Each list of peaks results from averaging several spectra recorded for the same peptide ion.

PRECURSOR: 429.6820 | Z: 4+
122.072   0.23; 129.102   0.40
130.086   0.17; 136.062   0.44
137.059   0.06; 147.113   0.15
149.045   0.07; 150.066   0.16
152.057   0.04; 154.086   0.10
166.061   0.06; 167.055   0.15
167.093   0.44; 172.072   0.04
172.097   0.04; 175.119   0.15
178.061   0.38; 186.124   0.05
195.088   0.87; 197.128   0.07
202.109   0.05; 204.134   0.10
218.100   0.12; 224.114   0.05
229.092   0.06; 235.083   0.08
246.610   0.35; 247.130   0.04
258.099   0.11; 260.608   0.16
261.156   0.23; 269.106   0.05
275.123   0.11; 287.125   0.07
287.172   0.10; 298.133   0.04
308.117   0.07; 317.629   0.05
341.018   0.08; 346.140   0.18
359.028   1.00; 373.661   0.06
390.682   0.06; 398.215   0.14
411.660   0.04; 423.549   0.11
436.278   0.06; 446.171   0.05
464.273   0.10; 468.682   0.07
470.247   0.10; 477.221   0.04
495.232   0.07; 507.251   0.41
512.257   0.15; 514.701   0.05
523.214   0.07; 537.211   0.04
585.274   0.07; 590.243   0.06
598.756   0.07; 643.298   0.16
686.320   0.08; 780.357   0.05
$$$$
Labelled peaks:
* 147.113 = y1
* 204.134 = y2
* 261.156 = y3
* 398.215 = y4
* 512.257 = y5
* 643.298 = y6
* 780.357 = y7
* 390.682 = y7²⁺
* 598.756 = y11²⁺
* 195.088 = b2
* 260.608 = b5²⁺
* 346.140 = b7²⁺
* 411.660 = b8²⁺
* 468.682 = b9²⁺
* 537.211 = b10²⁺
* 129.102 = y1-H2O
* 130.086 = y1-NH3
* 186.124 = y2-H2O
* 495.232 = y5-NH3
* 590.243 = y11-NH3²⁺
* 308.117 = b3-H2O
* 167.093 = a2
* 298.133 = a3
Match: GHMGHGNMNHMNHGGK
Chance of being right: 0.99
Monoisotopic mass: 1714.6987 Da
Backbone bonds with an ion: 11 of 15
Protein: Multicopper oxidase CueO (cueO, P36649)
Protein positions: 386-401
Organism: Escherichia coli
Residues the ladder does not order: G1-H2, M3-H5, G6-N7

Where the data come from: Sample from Escherichia coli. Fragmentation was carried out by HCD.